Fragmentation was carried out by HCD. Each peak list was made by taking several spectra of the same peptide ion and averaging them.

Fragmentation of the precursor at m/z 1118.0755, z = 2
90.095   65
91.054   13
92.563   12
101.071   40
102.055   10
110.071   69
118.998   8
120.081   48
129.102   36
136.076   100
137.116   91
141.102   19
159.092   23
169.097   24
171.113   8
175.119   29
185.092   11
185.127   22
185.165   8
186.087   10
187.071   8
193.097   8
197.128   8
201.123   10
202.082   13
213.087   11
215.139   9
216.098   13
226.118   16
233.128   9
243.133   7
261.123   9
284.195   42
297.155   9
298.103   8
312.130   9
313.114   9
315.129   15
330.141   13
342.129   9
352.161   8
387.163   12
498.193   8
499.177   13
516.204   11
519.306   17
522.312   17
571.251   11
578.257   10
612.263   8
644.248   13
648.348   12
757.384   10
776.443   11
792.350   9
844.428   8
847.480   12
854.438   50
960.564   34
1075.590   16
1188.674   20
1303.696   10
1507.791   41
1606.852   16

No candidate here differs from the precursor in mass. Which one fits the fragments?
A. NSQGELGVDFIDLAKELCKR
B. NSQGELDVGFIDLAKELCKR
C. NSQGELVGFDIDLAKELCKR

Answer: C (NSQGELVGFDIDLAKELCKR). Matches among the b and y ions: 13 for A, 13 for B and 15 for C.

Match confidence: secure, 99%
Fragment matches: 175.12: y1; 519.31: y4; 648.35: y5; 776.44: y6; 847.48: y7; 960.56: y8; 1075.59: y9; 1188.67: y10; 1303.70: y11; 1507.79: y13; 1606.85: y14; 202.08: b2; 330.14: b3; 387.16: b4; 516.20: b5; 312.13: b3-H2O; 313.11: b3-NH3; 498.19: b5-H2O; 499.18: b5-NH3; 612.26: b6-NH3; 315.13: internal QGE; 101.07: imm(Q); 102.06: imm(E); 120.08: imm(F)